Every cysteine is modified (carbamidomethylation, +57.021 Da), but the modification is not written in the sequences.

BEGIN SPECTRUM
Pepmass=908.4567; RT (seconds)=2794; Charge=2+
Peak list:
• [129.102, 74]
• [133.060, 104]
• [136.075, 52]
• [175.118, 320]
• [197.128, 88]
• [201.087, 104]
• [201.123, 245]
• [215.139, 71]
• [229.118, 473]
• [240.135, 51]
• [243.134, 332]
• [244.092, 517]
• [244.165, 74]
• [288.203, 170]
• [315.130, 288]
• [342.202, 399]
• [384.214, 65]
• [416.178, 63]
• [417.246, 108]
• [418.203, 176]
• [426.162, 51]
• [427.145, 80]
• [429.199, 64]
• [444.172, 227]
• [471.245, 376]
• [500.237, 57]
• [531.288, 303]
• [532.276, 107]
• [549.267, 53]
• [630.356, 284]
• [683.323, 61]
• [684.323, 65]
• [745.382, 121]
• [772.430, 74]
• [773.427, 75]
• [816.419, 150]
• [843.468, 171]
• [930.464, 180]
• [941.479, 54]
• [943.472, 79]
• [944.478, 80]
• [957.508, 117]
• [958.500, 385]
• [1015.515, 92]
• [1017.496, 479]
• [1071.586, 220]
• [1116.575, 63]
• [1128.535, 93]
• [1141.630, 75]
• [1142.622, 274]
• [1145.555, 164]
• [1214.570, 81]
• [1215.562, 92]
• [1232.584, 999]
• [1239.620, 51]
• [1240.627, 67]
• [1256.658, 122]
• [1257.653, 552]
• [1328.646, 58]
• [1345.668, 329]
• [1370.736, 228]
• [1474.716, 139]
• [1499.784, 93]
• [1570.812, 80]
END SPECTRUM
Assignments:
175.118 → y1 +R
418.203 → y3 +QD
531.288 → y4 +I
630.356 → y5 +V
745.382 → y6 +D
816.419 → y7 +A
930.464 → y8 +N
1017.496 → y9 +S
1145.555 → y10 +Q
1232.584 → y11 +S
1345.668 → y12 +I
1474.716 → y13 +E
229.118 → b2 +DL
342.202 → b3 +L
471.245 → b4 +E
1128.535 → y10-NH3
1214.570 → y11-H2O
1215.562 → y11-NH3
1328.646 → y12-NH3
201.123 → a2
215.139 → int LE-CO
243.134 → int LE
Putative peptide: DLLEISQSNADVIQDR
Conf.: 99%
Modifications: none
Calculated monoisotopic mass: 1814.9010 Da
Mass error: -1.2 ppm
Share of listed intensity explained: 52%
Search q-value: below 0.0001
Measured neutral mass: 1814.899 Da
Order not fixed by the main ion series: D1-L2, Q14-D15
Probably co-isolated: DQAEIDALNAQINELR [z=2] - b2 244.092, y2 288.203, b3 315.130, y3 417.246, b4 444.172, y6 772.430, y7 843.468, y8 957.508, y10 1141.630, y11 1256.658

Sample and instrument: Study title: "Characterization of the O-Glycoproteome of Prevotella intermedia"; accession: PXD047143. Species sampled: Prevotella intermedia ATCC 25611 = DSM 20706. Recorded for this sample: strain: ATCC 25611. The digestion used trypsin. Mass spectrometer used: Orbitrap Fusion Lumos.